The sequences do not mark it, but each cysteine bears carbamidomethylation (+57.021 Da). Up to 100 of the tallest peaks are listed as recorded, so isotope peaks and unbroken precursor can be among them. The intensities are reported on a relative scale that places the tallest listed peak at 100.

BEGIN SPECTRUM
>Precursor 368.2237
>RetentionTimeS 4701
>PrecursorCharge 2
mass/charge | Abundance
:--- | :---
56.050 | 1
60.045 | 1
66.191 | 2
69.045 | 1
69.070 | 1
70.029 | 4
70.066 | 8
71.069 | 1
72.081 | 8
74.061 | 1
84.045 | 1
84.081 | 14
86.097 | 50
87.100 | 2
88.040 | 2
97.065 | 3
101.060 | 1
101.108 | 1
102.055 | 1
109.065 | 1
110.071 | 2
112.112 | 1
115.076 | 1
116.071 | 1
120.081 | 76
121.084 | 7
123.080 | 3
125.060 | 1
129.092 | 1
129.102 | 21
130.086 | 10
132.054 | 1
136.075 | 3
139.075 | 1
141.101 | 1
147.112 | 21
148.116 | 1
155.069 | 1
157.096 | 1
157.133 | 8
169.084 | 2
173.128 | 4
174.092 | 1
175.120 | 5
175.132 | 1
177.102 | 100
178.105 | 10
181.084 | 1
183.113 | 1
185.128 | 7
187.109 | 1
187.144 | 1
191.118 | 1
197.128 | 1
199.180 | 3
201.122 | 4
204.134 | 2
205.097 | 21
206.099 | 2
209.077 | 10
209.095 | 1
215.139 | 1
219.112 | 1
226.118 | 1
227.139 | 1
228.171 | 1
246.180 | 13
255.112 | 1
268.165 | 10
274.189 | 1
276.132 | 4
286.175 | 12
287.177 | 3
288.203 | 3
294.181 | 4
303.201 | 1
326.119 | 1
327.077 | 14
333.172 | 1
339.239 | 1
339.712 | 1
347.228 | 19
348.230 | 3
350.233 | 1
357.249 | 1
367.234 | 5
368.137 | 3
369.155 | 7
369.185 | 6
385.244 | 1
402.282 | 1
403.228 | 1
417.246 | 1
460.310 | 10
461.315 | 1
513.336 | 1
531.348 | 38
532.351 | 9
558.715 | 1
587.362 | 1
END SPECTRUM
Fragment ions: y1 +K 147.112 | y2 +V 246.180 | y3 +T 347.228 | y4 +I 460.310 | y5 +A 531.348 | y6++ +F 339.712 | b2 +GF 205.097 | b3 +A 276.132 | y1-H2O 129.102 | y1-NH3 130.086 | y2-H2O 228.171 | y5-H2O 513.336 | a2 177.102 | int. AI-CO 157.133 | int. TV-CO 173.128 | int. TV-H2O 183.113 | int. AI 185.128 | int. IT-CO 187.144 | int. FA-CO 191.118 | int. IT-H2O 197.128 | int. TV 201.122 | int. IT 215.139 | int. FA 219.112 | int. AIT-H2O 268.165 | int. AIT 286.175 | int. AITV 385.244 | Imm-V 72.081 | Imm-T 74.061 | Imm-K-NH3 84.081 | Imm-L/I 86.097 | Imm-K 101.108 | Imm-F 120.081 | Imm-L/I isotope 87.100 | Imm-F isotope 121.084 | y1 isotope 148.116 | a2 isotope 178.105 | b2 isotope 206.099 | int. AIT isotope 287.177 | y3 isotope 348.230 | y4 isotope 461.315 | y5 isotope 532.351
Sequences that fit:
1) GFAITVK | 99%
Mods: none
Formula: C35H58N8O9
Precursor mass error: +0.2 ppm
Explained intensity: 80%
Cleavages seen: 6 of 6
Measured neutral mass: 734.433 Da
Order taken from the database: none

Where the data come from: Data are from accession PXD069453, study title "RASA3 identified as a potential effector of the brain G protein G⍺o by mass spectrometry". Derived from Mus musculus. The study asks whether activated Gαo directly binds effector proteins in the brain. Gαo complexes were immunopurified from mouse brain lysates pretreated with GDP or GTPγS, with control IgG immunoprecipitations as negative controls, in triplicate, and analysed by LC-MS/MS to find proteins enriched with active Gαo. Sample details: material: whole brain lysate immunoprecipitate; treatment: anti-Gαo IP, GDP; dose: 100 µM nucleotide; extract: gel plug in-gel tryptic digest. The digestion used trypsin. Spectra were acquired on Q Exactive Plus.